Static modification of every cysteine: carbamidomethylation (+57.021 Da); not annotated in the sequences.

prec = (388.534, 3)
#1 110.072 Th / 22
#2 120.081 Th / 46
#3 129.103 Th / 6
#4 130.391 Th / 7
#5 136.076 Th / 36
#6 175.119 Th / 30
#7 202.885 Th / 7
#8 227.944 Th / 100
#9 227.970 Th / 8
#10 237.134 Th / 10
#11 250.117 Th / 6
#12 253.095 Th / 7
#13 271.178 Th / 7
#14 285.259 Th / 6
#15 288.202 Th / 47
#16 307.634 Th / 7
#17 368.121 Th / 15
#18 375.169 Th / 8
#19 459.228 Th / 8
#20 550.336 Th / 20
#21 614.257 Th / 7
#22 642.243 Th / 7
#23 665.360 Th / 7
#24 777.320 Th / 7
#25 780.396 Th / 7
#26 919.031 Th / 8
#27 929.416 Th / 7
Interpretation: FVHDN(+0.98)YVIR (0.99)
Calculated mass: 1162.5771 Da | Cleavages seen: 7 of 8 | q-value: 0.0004 | Measured neutral mass: 1162.580 Da | Residues the ladder does not order: F1-V2
Annotated peaks: 288.202 = y(2); 120.081 = F immonium; 136.076 = Y immonium; 175.119 = y(1); 110.072 = H immonium; 550.336 = y(4); 368.121 = int. HDN(+0.98); 237.134 = int. VH; 459.228 = y(7)++; 271.178 = y(2)-NH3; 780.396 = y(6); 777.320 = b(6); 253.095 = int. HD; 614.257 = b(5); 665.360 = y(5); 307.634 = b(5)++; 250.117 = b(4)++

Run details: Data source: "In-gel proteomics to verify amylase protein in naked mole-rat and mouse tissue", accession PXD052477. The study's record names Mus musculus and Heterocephalus glaber. Peptides were produced with trypsin as the protease. Instrument = Orbitrap Exploris 480; fragmentation = HCD.